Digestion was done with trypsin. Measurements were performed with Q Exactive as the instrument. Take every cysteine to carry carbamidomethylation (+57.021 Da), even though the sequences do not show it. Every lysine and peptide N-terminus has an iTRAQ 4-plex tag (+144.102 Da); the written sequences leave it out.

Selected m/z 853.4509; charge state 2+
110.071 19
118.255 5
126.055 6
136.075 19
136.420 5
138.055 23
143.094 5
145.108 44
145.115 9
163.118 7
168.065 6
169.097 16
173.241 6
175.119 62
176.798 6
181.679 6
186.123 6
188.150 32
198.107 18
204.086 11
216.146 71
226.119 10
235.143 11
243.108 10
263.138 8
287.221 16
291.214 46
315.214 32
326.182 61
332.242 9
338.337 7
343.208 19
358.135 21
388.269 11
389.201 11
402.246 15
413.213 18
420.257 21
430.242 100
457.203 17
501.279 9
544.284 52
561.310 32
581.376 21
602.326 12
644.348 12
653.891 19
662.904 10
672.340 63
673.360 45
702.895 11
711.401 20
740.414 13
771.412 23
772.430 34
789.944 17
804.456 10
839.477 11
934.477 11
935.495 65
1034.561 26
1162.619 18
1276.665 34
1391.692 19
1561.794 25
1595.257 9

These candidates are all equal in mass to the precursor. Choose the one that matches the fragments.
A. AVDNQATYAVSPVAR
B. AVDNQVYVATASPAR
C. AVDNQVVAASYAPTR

Select B (AVDNQVYVATASPAR). Matched b and y ions stand at 10 for A, 18 for B and 12 for C.

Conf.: firm, 99%
Peak annotations: Imm-Y 136.08; cleaved tag 145.11; internal PA 169.10; y1 175.12; a1 188.15; b1 216.15; internal VY-CO 235.14; internal NQ 243.11; internal VY 263.14; a2 287.22; b2 315.21; y3-NH3 326.18; y3 343.21; internal DNQ 358.14; a3 402.25; y4-NH3 413.21; b3 430.24; internal VDNQ 457.20; y5 501.28; b4 544.28; y6 602.33; a5 644.35; b5 672.34; y7 673.36; b6 771.41; y8 772.43; b7 934.48; y9 935.50; y10 1034.56; y11 1162.62; b11 1276.67; y13 1391.69